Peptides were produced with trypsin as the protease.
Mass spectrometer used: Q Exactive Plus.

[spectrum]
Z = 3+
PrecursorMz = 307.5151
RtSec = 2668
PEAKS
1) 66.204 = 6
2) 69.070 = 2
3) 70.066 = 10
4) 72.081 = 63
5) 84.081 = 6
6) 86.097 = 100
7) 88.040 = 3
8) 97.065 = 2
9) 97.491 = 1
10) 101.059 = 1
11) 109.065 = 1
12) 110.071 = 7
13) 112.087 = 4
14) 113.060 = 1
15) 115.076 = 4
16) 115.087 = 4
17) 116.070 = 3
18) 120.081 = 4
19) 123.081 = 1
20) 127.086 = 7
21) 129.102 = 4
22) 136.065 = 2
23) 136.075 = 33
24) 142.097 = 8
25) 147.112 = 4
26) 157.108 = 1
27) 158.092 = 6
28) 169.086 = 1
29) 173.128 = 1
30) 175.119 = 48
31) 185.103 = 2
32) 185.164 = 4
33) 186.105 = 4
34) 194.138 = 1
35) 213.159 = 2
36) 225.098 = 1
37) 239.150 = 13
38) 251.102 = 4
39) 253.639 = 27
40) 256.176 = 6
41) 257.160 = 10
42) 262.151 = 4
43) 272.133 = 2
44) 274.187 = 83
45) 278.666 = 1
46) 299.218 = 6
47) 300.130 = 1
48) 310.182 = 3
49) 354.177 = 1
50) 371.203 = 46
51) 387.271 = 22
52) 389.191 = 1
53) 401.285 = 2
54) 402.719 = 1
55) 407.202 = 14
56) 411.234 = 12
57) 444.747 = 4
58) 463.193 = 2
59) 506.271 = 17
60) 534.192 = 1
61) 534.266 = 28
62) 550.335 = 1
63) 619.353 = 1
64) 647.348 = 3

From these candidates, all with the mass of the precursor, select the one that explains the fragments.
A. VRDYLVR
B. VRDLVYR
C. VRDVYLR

A fits best.

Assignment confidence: confident
Marked peaks: V immonium (72.081); L/I immonium (86.097); D immonium (88.040); R-17 immonium (112.087); Y immonium (136.075); y1-18 (157.108); y1-17 (158.092); y1 (175.119); int LV-28 (185.164); b3^2 (186.105); y3^2 (194.138); int LV (213.159); b2-17 (239.150); b2 (256.176); y2-17 (257.160); int RD (272.133); y2 (274.187); b3-17 (354.177); b3 (371.203); y3 (387.271); y6-17^2 (402.719); y6^2 (411.234); a4 (506.271); b4 (534.266); y4 (550.335); a5 (619.353); b5 (647.348)